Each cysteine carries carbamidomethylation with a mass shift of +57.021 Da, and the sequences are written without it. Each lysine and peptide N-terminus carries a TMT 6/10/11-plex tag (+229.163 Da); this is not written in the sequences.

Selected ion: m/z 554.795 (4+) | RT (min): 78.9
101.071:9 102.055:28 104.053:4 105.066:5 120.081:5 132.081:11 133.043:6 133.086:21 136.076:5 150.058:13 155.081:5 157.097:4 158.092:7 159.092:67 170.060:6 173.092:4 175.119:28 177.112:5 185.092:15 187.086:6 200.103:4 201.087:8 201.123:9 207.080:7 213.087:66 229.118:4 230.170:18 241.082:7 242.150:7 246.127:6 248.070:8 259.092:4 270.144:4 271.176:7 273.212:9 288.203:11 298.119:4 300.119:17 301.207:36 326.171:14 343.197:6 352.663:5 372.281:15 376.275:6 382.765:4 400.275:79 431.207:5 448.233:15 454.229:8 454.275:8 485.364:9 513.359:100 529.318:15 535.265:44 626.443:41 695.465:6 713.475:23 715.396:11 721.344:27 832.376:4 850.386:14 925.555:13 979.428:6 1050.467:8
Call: AVLLSPDLQAEEWSCLR
Assignment confidence: near certain, 99%
Next best: none found
PTMs: only the fixed ones
Formula: C95[13C]4H159N24[15N]O30S
Backbone bonds with an ion: 14 of 16
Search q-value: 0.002
From protein: MAM domain-containing protein 2 (MAMDC2, Q7Z304)
Location: 66-82
Species: Homo sapiens
Measured neutral mass: 2215.151 Da
Stretches of unproven order: P6-D7, L8-Q9
Identified fragments: 101.071 = Imm-Q; 102.055 = Imm-E; 133.043 = Imm-C(cam); 157.097 = int. SP-CO; 158.092 = y1-NH3; 159.092 = Imm-W; 173.092 = int. AE-CO; 175.119 = y1; 185.092 = int. SP; 200.103 = int. QA; 201.087 = int. AE; 201.123 = int. LS; 213.087 = int. PD; 229.118 = int. DL; 230.170 = intact tag; 241.082 = int. EE-H2O; 242.150 = int. LQ; 248.070 = int. SC; 259.092 = int. EE; 271.176 = y2-NH3; 273.212 = a1; 288.203 = y2; 300.119 = int. SPD; 301.207 = b1; 326.171 = int. PDL; 352.663 = y5-NH3^2+; 372.281 = a2; 400.275 = b2; 431.207 = y3-NH3; 448.233 = y3; 454.229 = int. PDLQ; 485.364 = a3; 513.359 = b3; 535.265 = y4; 626.443 = b4; 695.465 = b5-H2O; 713.475 = b5; 721.344 = y5; 832.376 = y6-H2O; 850.386 = y6; 925.555 = b7; 979.428 = y7; 1050.467 = y8

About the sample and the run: The sample was sourced from Homo sapiens. Lenticule stroma pooled, SDT lysis, FASP trypsin digestion, TMT labelling (6 channels), high-pH reversed-phase fractionation; nano-LC C18, Q Exactive positive mode, data-dependent top-10 HCD. Sample conditions: run type: fraction series; material: corneal stroma tissue (surgical lenticule); clinical group: myopia; tmt channels: low myopia (3 pools) and high myopia (3 pools); fraction: fraction 8. Proteins were subjected to digestion with trypsin. Fragmentation by HCD; spectra measured on Q Exactive.